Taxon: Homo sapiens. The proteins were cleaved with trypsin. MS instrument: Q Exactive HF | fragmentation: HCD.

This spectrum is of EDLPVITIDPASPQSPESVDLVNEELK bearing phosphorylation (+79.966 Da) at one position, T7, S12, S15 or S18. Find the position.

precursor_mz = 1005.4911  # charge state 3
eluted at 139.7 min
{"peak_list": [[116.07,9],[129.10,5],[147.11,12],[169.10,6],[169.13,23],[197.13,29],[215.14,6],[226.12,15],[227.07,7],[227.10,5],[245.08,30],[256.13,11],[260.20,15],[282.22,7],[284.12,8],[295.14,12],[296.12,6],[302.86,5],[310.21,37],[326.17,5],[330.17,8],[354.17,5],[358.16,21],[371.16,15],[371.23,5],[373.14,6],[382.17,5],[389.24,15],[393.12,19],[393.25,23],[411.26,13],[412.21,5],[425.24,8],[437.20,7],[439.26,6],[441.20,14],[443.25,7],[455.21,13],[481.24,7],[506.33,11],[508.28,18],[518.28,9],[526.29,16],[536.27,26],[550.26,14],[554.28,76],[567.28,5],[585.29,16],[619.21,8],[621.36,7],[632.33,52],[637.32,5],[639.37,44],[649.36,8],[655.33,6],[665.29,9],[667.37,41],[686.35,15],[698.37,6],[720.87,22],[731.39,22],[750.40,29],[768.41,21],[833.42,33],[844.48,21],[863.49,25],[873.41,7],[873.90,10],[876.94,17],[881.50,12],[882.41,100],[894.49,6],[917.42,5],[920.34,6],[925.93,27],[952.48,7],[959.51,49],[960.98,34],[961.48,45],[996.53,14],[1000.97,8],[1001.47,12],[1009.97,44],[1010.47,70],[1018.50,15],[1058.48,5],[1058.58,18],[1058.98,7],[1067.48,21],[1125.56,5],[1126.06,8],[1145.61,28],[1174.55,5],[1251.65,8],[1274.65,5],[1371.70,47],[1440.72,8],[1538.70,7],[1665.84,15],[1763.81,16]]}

Localization to S15 is in line with y15++ at 882.41, b12 at 1251.65 and y15 at 1763.81; localization to S12 is not. A fit to y12++ at 686.35, y10 at 1145.61 and y12 at 1371.70 is obtained with S15 and not with S18. Fits S15, not T7: y15++ at 882.41, y16++ at 925.93 and y18++ at 1009.97. site: S15 | peptide: EDLPVITIDPASPQS[Phospho]PESVDLVNEELK.

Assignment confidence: high, 99%
Ion assignments: 147.11 = y1, 260.20 = y2, 389.24 = y3, 518.28 = y4, 632.33 = y5, 731.39 = y6, 844.48 = y7, 959.51 = y8, 1058.58 = y9, 1145.61 = y10, 1274.65 = y11, 1371.70 = y12, 686.35 = y12++, 1538.70 = y13, 1763.81 = y15, 882.41 = y15++, 925.93 = y16++, 1009.97 = y18++, 1067.48 = y19++, 1174.55 = y21++, 245.08 = b2, 358.16 = b3, 455.21 = b4, 554.28 = b5, 667.37 = b6, 768.41 = b7, 881.50 = b8, 996.53 = b9, 1251.65 = b12, 129.10 = y1-H2O, 371.23 = y3-H2O, 1440.72 = y13-H3PO4, 720.87 = y13-H3PO4++, 1665.84 = y15-H3PO4, 833.42 = y15-H3PO4++, 873.41 = y15-H2O++, 873.90 = y15-NH3++, 876.94 = y16-H3PO4++, 917.42 = y16-NH3++, 960.98 = y18-H3PO4++, 1000.97 = y18-H2O++, 1001.47 = y18-NH3++, 1018.50 = y19-H3PO4++, 1058.48 = y19-H2O++, 1058.98 = y19-NH3++, 1125.56 = y21-H3PO4++, 227.07 = b2-H2O, 437.20 = b4-H2O, 536.27 = b5-H2O, 649.36 = b6-H2O, 750.40 = b7-H2O, 863.49 = b8-H2O, 330.17 = a3, 526.29 = a5, 639.37 = a6, 169.10 = PA internal, 169.13 = PV-CO internal, 197.13 = PV internal, 215.14 = IT internal, 226.12 = PQ internal, 227.10 = PE internal, 256.13 = PAS internal, 284.12 = DPA internal, 310.21 = LPV internal, 326.17 = DLP internal, 371.16 = DPAS internal, 373.14 = NEE internal, 393.12 = PQS[Phospho] internal, 411.26 = PVIT internal, 425.24 = DLPV internal, 443.25 = ITID internal, 481.24 = PASPQ internal, 619.21 = PQS[Phospho]PE internal, 961.48 = y18-H3PO4++ 13C, 1010.47 = y18++ 13C, 1126.06 = y21-H3PO4++ 13C